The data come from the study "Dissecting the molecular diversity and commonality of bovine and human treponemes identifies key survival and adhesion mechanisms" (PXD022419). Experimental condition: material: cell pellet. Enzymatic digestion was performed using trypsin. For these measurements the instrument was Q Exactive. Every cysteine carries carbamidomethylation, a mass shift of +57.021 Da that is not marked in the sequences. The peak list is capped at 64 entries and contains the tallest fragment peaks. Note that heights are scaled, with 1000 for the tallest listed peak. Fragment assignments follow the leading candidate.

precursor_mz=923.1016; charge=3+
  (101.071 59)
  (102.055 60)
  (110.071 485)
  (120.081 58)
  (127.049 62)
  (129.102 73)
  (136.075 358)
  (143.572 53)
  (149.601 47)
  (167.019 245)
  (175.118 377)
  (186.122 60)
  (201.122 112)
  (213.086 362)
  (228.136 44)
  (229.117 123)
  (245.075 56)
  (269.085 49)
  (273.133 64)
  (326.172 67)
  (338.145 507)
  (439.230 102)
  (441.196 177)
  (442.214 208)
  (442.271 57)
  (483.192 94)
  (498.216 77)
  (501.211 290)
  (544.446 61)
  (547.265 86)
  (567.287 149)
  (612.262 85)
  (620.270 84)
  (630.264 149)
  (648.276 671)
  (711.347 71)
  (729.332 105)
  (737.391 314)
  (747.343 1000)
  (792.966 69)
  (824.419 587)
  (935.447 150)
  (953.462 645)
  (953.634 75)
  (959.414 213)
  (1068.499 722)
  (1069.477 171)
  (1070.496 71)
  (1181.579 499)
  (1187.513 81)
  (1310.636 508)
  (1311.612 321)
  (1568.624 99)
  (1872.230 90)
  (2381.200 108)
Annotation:
mz,ion
101.071,imm Q
102.055,a1
110.071,imm H
120.081,imm F
136.075,imm Y
175.118,y1
201.122,int DL-CO
213.086,int PD
229.117,int DL
245.075,int DE
326.172,int PDL
338.145,b3
439.230,y3
441.196,int PDLD
483.192,b4-H2O
498.216,int PDLDG
501.211,b4
547.265,int HYFV
567.287,y4
612.262,int PDLDGN
630.264,b5-H2O
648.276,b5
729.332,b13++
737.391,y6
747.343,b6
824.419,y7
935.447,y8-H2O
953.462,y8
959.414,b8
1068.499,y9
1181.579,y10
1187.513,b10
1310.636,y11
Sequence: EAHYFVPDLDGNVELDESGLQTYR [near certain]
Molecular formula: C122H179N31O43; Calculated mass: 2766.2773 Da; Mass error: +2.0 ppm; Bonds covered: 15 of 23; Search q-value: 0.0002; Stretches of unproven order: E1-H3, P7-D8, L9-D10, G11-V13, G19-L20, T22-Y23